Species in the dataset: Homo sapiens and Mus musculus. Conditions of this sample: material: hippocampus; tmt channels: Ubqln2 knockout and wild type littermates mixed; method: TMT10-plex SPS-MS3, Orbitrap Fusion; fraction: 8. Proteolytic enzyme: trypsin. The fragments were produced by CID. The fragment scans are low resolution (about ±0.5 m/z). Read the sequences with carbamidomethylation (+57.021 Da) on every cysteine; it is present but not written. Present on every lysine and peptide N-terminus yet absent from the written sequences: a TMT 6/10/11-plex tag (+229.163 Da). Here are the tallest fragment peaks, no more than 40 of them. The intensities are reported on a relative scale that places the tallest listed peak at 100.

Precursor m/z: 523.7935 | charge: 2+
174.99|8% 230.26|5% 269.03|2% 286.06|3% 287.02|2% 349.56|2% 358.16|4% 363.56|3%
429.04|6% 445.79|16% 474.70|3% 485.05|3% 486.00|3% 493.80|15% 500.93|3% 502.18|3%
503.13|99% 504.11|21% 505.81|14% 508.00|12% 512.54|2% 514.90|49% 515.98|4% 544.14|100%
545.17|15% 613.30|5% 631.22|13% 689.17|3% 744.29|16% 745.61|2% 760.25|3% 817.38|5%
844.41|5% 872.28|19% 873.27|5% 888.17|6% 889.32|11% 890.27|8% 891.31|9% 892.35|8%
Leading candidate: GAADSLQR
Estimated probability: 99%
Not ruled out: none found
PTMs: only the fixed ones | Calculated monoisotopic mass: 1045.5719 Da | Share of listed intensity explained: 73% | Bonds covered: 7 of 7 | From protein: Transmembrane protein 132B (Tmem132b, F7BAB2) | Position in protein: 26-33 | Species: Mus musculus | Measured neutral mass: 1045.572 Da | Residues the ladder does not order: none
Marked peaks: y1 at 174.99 | y2-NH3 at 286.06 | b1 at 287.02 | b2 at 358.16 | b3 at 429.04 | y4 at 503.13 | y4 M+1 at 504.11 | p-H2O++ at 514.90 | b4 at 544.14 | b4 M+1 at 545.17 | b5-H2O at 613.30 | b5 at 631.22 | y6 at 689.17 | b6 at 744.29 | y7 at 760.25 | a7 at 844.41 | b7 at 872.28 | b7 M+1 at 873.27